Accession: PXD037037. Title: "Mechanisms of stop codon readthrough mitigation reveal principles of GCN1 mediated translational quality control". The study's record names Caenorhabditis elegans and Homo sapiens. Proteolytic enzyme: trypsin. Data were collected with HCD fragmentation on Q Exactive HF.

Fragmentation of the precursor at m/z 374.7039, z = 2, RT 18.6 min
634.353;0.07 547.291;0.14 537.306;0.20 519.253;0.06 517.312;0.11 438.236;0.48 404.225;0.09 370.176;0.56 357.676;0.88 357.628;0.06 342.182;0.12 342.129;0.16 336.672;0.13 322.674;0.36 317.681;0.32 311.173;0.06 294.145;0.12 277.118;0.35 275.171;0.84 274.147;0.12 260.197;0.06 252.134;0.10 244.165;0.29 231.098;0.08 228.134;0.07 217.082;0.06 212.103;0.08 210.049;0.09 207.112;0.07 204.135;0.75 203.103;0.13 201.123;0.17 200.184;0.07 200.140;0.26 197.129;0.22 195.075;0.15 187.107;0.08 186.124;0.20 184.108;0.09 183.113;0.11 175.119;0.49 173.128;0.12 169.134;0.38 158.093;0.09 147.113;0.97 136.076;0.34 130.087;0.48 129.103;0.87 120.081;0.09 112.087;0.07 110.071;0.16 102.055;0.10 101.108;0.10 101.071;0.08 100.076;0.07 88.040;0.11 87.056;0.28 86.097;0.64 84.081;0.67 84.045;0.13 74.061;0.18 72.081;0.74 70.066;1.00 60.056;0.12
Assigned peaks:
147.11 → y1 +K
204.14 → y2 +G
275.17 → y3 +A
438.24 → y4 +Y
537.31 → y5 +V
634.35 → y6 +P
317.68 → y6 2+
212.10 → b2 +NP
311.17 → b3 +V
129.10 → y1-H2O
130.09 → y1-NH3
186.12 → y2-H2O
187.11 → y2-NH3
195.08 → b2-NH3
294.15 → b3-NH3
87.06 → a1
184.11 → a2
169.13 → int(PV-CO)
197.13 → int(PV)
70.07 → imm. P
72.08 → imm. V
84.08 → imm. K-NH3
101.11 → imm. K
136.08 → imm. Y
Likeliest peptide: NPVYAGK (prob. 99%)
Modifications: none; Formula: C34H53N9O10; Error: +2.3 ppm; Explained intensity: 57%; Bond coverage: 6 of 6; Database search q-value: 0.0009; Measured neutral mass: 747.393 Da; Order not shown by the fragments: none